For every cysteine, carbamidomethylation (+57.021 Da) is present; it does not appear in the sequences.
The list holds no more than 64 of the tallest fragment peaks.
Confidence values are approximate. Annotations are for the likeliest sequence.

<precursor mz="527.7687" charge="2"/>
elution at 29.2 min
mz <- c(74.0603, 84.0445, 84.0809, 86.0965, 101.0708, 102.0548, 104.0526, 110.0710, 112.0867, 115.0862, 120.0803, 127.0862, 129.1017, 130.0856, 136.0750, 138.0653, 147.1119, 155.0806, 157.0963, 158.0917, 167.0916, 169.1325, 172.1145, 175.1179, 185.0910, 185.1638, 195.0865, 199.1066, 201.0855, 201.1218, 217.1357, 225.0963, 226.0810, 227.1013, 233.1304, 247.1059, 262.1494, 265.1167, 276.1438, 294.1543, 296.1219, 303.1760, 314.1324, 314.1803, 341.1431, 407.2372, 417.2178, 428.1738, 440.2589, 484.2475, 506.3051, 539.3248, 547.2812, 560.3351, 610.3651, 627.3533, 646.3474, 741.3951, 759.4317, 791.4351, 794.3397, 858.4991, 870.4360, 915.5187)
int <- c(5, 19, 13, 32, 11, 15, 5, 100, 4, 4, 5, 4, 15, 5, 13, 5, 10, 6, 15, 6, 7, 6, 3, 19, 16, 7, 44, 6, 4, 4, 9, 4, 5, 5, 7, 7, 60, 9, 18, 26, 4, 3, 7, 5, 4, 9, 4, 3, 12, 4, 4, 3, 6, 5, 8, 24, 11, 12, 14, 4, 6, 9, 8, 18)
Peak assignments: y1 = 175.1179, y2 = 303.1760, y3 = 417.2178, y5 = 627.3533, y5++ = 314.1803, y6 = 741.3951, y7 = 870.4360, y8++ = 484.2475, b2 = 185.0910, b3 = 314.1324, b4 = 428.1738, y1-NH3 = 158.0917, b3-H2O = 296.1219, a2 = 157.0963, int. PEN = 341.1431, E-H2O immonium = 84.0445, L/I immonium = 86.0965, Q immonium = 101.0708, E immonium = 102.0548, R-NH3 immonium = 112.0867
Peptide call: SPENPLNQR
Certainty: 0.99
Elemental formula: C43H71N15O16
Measured neutral mass: 1053.523 Da
Residues whose order the peaks leave open: P5-L6
Probably mixed in: HGVIVAVDSR [z=2] - b2 = 195.0865, y2 = 262.1494, b3 = 294.1543, b4 = 407.2372, b5 = 506.3051, y5 = 547.2812, y6 = 646.3474, y7 = 759.4317, b8 = 791.4351, y8 = 858.4991, y9 = 915.5187

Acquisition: Sample species: Sparus aurata. Cleaved with trypsin. The peptides were measured on Q Exactive.